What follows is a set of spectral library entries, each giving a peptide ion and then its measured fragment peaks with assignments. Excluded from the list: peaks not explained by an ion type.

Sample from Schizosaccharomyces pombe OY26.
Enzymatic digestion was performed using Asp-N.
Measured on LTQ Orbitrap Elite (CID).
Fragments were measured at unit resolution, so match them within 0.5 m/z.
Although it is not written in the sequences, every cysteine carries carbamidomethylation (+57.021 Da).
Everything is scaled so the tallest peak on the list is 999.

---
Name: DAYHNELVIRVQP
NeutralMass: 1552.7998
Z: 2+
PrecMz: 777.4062
mass: [487.4,499.2,601.2,603.0,606.3,612.5,656.1,702.3,711.6,720.0,730.2,824.5,825.5,826.4,843.5,942.3,953.6,1055.5,1067.6,1068.6,1310.6]
h: [58,150,80,177,123,125,141,70,358,999,129,190,59,75,127,116,164,77,228,102,85]
label: ["b4","y4","b5","y10 2+","b10 2+","y5","b11 2+","a6","y6","y12 2+ or b12 2+","b6","y7","y7 isotope","b7-NH3","b7","b8","y8","b9","y9","y9 isotope","b11"]
Match probability: 99%

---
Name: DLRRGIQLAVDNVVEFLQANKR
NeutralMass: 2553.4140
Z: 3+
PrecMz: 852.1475
mass: [512.7,562.0,610.7,616.4,619.5,676.4,712.5,726.0,729.3,775.9,814.3,822.4,876.6,877.7,1005.6,1006.6,1104.7,1105.6,1191.1,1317.8,1318.8]
h: [89,564,178,62,848,114,67,114,83,94,999,95,116,76,225,171,189,106,185,366,178]
label: ["b9 2+","b10 2+","b11-H2O 2+ or b11-NH3 2+","y5","b11 2+","b12 2+","y6-NH3","b13 2+","y6","b14 2+","y21 3+","b7-NH3","y7","y7 isotope","y8","y8 isotope","y9","y9 isotope","b21 2+","y11","y11 isotope"]
Match probability: 99%

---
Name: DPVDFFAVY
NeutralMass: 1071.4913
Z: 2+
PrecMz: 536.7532
mass: [165.1,182.0,281.0,574.4,721.3,792.3,793.3,891.4,892.4]
h: [52,256,316,23,37,242,31,999,136]
label: ["y1-NH3","y1","y2","b5","b6","b7","b7 isotope","b8","b8 isotope"]
Match probability: 99%

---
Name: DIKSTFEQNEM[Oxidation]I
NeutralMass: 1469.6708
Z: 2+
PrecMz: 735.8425
mass: [279.3,522.2,621.8,650.3,670.4,674.3,692.4,779.3,803.4,821.4,926.5,949.5,950.5,1063.5,1114.4,1115.5,1175.6,1192.5,1193.5]
h: [355,401,375,912,967,301,965,999,421,875,501,637,326,431,837,378,252,594,345]
label: ["y2","y4","y10 2+","y5","b11 2+","b6-H2O","b6","y6","b7-H2O","b7","y7","b8","b8 isotope","b9","y9","y9 isotope","b10-NH3","b10","b10 isotope"]
Match probability: 99%